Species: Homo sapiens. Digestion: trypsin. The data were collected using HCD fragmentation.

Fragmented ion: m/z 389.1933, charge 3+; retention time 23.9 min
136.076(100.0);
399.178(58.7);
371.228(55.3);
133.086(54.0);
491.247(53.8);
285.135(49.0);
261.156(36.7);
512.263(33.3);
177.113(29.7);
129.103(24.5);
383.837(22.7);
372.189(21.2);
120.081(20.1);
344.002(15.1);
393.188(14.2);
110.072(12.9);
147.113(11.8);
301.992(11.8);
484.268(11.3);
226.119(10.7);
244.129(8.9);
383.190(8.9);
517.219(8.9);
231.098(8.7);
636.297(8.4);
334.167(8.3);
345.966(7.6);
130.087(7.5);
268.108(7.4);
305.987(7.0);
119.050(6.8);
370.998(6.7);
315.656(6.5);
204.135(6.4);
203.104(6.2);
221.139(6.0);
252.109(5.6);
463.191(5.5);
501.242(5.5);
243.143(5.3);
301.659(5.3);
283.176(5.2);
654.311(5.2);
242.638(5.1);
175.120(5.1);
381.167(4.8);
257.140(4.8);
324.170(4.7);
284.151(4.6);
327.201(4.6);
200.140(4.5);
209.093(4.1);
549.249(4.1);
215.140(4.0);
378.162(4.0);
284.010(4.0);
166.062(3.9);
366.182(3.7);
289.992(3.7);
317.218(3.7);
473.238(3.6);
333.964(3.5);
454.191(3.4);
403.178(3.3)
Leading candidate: FHNLYTENK
Certainty: 0.99
Chemical formula: C53H76N14O16; Precursor mass error: +1.5 ppm; Matched intensity: 57%
Assignments: 110.072: immonium H; 120.081: immonium F; 129.103: y1-H2O; 130.087: y1-NH3; 136.076: immonium Y; 147.113: y1; 203.104: int(TE-CO); 231.098: int(TE); 244.129: y2-NH3; 252.109: int(HN); 257.140: a2; 261.156: y2; 285.135: b2; 372.189: y3-H2O; 381.167: b3-H2O; 383.190: prec-H2O 3+; 399.178: b3; 473.238: y4-H2O; 484.268: a4; 491.247: y4; 501.242: y8-NH3 2+; 512.263: b4; 636.297: y5-H2O; 654.311: y5